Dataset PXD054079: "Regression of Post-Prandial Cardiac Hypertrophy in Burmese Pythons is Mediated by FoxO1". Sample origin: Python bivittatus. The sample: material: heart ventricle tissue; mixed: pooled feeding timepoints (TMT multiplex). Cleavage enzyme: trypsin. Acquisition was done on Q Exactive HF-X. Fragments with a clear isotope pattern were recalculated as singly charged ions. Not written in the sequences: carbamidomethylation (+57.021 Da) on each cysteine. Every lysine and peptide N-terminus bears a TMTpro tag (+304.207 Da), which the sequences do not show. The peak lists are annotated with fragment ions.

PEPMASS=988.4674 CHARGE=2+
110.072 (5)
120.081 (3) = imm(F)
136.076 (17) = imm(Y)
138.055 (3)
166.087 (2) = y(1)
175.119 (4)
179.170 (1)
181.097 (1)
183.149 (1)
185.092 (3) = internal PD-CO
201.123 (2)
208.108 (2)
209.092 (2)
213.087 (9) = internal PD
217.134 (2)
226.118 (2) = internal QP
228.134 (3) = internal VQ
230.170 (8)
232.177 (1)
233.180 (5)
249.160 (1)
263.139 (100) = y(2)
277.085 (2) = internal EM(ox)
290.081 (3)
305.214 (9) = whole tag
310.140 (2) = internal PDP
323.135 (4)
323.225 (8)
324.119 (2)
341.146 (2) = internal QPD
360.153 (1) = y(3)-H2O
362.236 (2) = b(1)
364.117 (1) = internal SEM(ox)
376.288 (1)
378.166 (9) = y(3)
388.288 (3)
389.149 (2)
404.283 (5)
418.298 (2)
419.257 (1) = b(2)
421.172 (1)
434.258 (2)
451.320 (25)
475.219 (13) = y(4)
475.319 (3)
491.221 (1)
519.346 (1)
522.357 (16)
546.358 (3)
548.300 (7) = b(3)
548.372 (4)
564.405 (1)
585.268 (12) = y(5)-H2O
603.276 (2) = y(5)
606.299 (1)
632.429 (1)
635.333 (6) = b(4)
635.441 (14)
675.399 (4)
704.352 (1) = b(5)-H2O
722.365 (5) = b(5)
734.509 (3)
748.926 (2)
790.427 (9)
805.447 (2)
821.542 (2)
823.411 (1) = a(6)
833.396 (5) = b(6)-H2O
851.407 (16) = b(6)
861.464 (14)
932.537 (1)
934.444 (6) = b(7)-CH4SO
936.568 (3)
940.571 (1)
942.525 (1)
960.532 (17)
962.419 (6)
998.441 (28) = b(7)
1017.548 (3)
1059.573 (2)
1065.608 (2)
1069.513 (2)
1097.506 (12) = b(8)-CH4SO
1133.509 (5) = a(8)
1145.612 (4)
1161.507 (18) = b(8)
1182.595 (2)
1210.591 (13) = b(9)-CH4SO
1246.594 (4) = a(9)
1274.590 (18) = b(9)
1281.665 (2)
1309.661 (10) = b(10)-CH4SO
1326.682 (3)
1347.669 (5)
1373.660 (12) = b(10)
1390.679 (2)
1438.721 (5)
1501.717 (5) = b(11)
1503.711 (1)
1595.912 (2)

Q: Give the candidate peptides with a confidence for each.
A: GGESSEM(ox)YLVQPDPF, 99%

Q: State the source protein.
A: Fibrinogen beta chain (FGB, A0A9F2RBZ6), residues 256 to 270.

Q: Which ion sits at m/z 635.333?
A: m/z 635.333: b(4), the first 4 residues (GGES), charge 1+.

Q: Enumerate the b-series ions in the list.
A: b1, b2, b3, b4, b5, b6, b7, b8, b9, b10 and b11.

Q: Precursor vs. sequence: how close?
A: Taking 988.4676 as the calculated m/z, the error equals -0.2 ppm.